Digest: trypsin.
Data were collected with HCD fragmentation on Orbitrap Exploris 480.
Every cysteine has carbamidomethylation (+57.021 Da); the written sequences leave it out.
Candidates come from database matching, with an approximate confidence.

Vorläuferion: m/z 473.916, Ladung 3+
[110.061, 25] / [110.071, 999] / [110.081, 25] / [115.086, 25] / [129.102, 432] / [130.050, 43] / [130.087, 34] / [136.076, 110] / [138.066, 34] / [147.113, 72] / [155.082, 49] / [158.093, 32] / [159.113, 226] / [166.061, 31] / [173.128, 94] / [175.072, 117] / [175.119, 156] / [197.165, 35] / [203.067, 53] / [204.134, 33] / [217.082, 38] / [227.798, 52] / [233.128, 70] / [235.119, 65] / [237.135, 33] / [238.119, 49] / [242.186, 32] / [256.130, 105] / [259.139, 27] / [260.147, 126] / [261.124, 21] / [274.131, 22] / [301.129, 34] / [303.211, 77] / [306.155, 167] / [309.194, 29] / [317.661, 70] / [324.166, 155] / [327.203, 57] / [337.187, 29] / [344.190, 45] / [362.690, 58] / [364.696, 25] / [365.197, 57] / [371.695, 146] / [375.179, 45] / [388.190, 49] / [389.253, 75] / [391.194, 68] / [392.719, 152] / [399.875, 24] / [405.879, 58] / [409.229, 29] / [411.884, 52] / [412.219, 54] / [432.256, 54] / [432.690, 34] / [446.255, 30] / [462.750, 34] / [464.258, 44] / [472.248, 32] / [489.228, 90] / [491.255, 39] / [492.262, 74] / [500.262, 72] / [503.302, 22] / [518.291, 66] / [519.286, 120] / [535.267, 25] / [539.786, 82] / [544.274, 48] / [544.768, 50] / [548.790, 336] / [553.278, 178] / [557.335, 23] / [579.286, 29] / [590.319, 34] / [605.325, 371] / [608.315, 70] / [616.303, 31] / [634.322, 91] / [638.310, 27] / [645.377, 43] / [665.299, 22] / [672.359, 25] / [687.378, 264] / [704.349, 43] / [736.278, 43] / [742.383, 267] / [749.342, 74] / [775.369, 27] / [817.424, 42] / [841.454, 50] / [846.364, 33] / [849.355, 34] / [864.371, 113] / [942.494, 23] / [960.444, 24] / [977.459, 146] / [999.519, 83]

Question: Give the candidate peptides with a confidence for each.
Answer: SVHPGTVHSELTR
Conf.: 99%

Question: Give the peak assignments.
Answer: imm(H) at 110.071, internal-PG at 155.082, y1-NH3 at 158.093, a2 at 159.113, y1 at 175.119, internal-SE at 217.082, internal-HP at 235.119, internal-VH at 237.135, internal-PGT-H2O at 238.119, internal-PGT at 256.130, y2-NH3 at 259.139, b3-H2O at 306.155, b3 at 324.166, y6-H2O++ at 362.690, y6++ at 371.695, y3 at 389.253, y11+++ at 411.884, y7-H2O++ at 412.219, y8-H2O++ at 462.750, y9-H2O++ at 491.255, y9++ at 500.262, y4 at 518.291, y10-H2O++ at 539.786, y10++ at 548.790, b6 at 579.286, y5 at 605.325, y11-H2O++ at 608.315, y6 at 742.383, y7 at 841.454, y8 at 942.494, y9 at 999.519